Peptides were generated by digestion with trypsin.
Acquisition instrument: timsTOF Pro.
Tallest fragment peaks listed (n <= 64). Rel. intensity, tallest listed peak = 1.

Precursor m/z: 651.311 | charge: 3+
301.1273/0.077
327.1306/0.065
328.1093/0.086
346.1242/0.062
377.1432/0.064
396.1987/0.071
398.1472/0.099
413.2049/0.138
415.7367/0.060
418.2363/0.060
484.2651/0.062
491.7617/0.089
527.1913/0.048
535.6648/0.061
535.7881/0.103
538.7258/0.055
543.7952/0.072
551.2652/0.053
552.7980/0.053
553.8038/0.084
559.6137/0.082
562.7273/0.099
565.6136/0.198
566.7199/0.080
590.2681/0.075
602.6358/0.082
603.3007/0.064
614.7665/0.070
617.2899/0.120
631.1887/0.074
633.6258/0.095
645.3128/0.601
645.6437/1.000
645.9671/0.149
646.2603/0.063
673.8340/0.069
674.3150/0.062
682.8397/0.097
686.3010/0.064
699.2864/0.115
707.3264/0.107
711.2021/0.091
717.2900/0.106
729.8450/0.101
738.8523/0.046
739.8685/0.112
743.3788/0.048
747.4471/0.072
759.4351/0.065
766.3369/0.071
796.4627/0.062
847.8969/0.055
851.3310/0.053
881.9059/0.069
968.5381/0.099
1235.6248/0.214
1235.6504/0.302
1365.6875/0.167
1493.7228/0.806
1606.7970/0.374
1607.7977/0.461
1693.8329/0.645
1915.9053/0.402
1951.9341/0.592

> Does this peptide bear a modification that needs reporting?
No, none.

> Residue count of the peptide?
16 residues long.

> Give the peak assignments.
y(6) at 759.44 | y(7) 2+ at 415.74 | y(8) 2+ at 484.27 | y(9) 2+ at 552.80 | y(10) at 1235.62 | y(11) 2+ at 682.84 | y(12) at 1493.72 | y(13) at 1606.80 | y(14) at 1693.83 | b(3) at 346.12 | b(6) at 717.29 | y(9)-H2O 2+ at 543.80 | y(11)-H2O 2+ at 673.83 | y(12)-NH3 2+ at 738.85 | b(3)-H2O at 328.11 | b(6)-H2O at 699.29 | b(13)-H2O 2+ at 766.34 | prec-H2O 3+ at 645.31 | internal-EMH at 398.15 | internal-EEMH at 527.19 | prec-H2O 3+ M+1 at 645.64 | y(13) M+1 at 1607.80

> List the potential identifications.
* EESIEEMHHADKLIDR	99%

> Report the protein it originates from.
Bacterioferritin (bfr, F8WJU0), residues 46 to 61.

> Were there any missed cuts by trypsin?
Total missed: 1 (after K12).